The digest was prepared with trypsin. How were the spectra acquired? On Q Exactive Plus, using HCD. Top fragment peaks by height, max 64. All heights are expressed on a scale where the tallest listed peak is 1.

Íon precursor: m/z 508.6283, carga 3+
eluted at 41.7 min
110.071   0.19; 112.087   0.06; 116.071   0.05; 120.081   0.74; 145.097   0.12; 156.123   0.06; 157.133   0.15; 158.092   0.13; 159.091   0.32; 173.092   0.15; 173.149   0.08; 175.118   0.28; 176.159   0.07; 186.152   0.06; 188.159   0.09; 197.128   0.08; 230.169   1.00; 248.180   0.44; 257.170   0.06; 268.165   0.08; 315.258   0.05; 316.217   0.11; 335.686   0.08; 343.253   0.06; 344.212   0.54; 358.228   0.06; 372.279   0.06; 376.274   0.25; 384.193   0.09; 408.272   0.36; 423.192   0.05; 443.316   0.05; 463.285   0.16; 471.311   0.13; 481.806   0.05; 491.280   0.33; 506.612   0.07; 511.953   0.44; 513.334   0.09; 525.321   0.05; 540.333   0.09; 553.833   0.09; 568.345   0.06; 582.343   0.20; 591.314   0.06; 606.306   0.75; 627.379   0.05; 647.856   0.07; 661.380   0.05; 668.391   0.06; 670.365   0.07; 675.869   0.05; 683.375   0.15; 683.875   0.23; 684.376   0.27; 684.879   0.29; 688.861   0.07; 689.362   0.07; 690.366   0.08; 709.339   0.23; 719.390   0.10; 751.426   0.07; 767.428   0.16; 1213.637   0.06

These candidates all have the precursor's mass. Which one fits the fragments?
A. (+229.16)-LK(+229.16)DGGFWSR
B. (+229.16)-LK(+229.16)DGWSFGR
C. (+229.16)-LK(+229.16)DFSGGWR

Choice C ((+229.16)-LK(+229.16)DFSGGWR). The number of matched b and y ions is 5 for A, 5 for B and 9 for C.

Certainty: 0.99
Labelled peaks: 112.09 -> imm(R-NH3), 120.08 -> imm(F), 158.09 -> y1-NH3+, 159.09 -> imm(W), 175.12 -> y1+, 230.17 -> intact tag, 315.26 -> a1+, 343.25 -> b1+, 408.27 -> b3++, 481.81 -> b4++, 525.32 -> b5++, 553.83 -> b6++, 582.34 -> b7++, 591.31 -> y8++, 709.34 -> y6+